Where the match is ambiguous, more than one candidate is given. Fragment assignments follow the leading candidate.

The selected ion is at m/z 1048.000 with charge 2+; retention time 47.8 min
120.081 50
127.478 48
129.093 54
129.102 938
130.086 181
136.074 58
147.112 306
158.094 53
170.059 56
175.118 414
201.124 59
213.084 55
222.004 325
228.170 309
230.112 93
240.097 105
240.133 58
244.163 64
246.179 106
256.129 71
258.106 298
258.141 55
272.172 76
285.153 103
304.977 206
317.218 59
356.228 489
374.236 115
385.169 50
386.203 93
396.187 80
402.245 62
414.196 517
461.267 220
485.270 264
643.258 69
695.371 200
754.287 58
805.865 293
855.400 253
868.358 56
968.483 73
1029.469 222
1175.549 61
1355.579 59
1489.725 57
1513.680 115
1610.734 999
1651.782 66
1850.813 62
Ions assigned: y15+ 1610.734, y1-H2O+ 129.102, b3+ 356.228, b2+ 228.170, y1+ 147.112, QE internal 258.106, y15++ 805.865, b4+ 485.270, y8+ 855.400, y5+ 461.267, y7+ 695.371, y1-NH3+ 130.086, y14+ 1513.680, y4+ 374.236, y2+ 246.179, QE-H2O internal 240.097, QE-CO internal 230.112, KQE internal 386.203, y9+ 968.483, PGT internal 256.129, PGTEEE internal 643.258, y17-NH3+ 1850.813, y3+ 317.218, EPGT internal 385.169, imm F 120.081
Ranking:
* VKQEPGTEEEIC[Carbamidomethyl]SFSGAVK: high
Calculated mass: 2093.9939 Da
Intensity explained: 67%
Bonds covered: 12 of 18
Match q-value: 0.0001
Order not shown by the fragments: V1-K2, G6-E10, S13-F14

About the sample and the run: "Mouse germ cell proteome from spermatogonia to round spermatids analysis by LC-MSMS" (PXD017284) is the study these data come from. Sample source (organism): Mus musculus. The sample: material: male germ cells; fraction: fraction 1. The proteins had been digested by trypsin. The instrument in this experiment was Q Exactive HF; ions were fragmented by HCD.